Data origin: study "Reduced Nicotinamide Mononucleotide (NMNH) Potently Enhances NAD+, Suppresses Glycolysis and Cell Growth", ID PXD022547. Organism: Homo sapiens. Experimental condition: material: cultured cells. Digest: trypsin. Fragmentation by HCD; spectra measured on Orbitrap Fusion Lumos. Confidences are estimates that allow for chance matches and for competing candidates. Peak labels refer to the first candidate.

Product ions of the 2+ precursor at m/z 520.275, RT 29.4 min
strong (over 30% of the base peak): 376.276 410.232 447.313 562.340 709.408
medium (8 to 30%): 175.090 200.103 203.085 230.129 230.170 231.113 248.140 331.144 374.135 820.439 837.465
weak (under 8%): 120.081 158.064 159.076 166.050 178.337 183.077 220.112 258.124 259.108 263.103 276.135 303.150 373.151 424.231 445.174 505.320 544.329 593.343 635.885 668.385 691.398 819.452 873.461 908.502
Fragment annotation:
- 376.276: y1+
- 447.313: y2+
- 562.340: y3+
- 709.408: y4+
- 837.465: y5+
- 908.502: y6+
- 203.085: b2+
- 331.144: b3+
- 544.329: y3-H2O+
- 691.398: y4-H2O+
- 819.452: y5-H2O+
- 820.439: y5-NH3+
- 410.232: y5-H2O++
- 175.090: a2+
- 303.150: a3+
- 200.103: internal-AQ
- 248.140: internal-QF-CO
- 263.103: internal-FD
- 276.135: internal-QF
- 120.081: imm. F
- 230.170: cleaved tag
Peptide: MAQFDAK(tmt) (high)
Elemental formula: C43[13C]4H75N10[15N]O13S; Explained intensity: 85%; Bond coverage: 6 of 6; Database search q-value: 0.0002; Organism: Homo sapiens; Observed mass: 1038.535 Da; Residues whose order the peaks leave open: none